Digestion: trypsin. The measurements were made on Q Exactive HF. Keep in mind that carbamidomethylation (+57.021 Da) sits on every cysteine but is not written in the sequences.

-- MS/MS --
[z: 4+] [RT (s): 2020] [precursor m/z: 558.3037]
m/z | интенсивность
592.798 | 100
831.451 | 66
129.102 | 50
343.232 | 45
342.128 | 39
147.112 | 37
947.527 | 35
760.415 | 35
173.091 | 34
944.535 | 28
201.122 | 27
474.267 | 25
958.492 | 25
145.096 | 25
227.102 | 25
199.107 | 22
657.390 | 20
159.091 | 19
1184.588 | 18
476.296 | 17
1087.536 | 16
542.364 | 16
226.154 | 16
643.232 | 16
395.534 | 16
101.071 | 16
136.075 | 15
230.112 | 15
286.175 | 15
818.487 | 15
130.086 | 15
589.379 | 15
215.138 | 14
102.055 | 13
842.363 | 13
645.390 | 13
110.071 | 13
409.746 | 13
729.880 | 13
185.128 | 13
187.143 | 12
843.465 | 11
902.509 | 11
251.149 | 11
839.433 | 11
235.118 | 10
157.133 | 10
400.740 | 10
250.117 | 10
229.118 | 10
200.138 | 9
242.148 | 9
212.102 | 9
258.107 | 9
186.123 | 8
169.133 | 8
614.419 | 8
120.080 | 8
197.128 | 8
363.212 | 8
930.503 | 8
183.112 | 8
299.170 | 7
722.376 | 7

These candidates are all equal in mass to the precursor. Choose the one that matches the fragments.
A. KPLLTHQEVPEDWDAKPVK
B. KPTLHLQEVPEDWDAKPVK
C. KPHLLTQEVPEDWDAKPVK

The peptide is KPHLLTQEVPEDWDAKPVK (C).

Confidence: very high
Assignments: {"147.112": "y_1+", "343.232": "y_3+", "542.364": "y_5+", "657.390": "y_6+", "843.465": "y_7+", "958.492": "y_8+", "1087.536": "y_9+", "1184.588": "y_10+", "592.798": "y_10++", "395.534": "y_10+++", "226.154": "b_2+", "363.212": "b_3+", "476.296": "b_4+", "589.379": "b_5+", "818.487": "b_7+", "409.746": "b_7++", "947.527": "b_8+", "474.267": "b_8++", "129.102": "y_1-H2O+", "130.086": "y_1-NH3+", "400.740": "b_7-H2O++", "930.503": "b_8-NH3+", "169.133": "int. VP-CO", "187.143": "int. LT-CO", "197.128": "int. VP", "199.107": "int. PE-CO", "200.138": "int. AK", "201.122": "int. EV-CO", "212.102": "int. TQ-H2O", "215.138": "int. LT", "227.102": "int. PE", "229.118": "int. EV", "230.112": "int. TQ", "235.118": "int. PH", "251.149": "int. HL", "258.107": "int. QE", "342.128": "int. PED", "643.232": "int. PEDWD", "101.071": "imm. Q", "102.055": "imm. E", "110.071": "imm. H", "159.091": "imm. W"}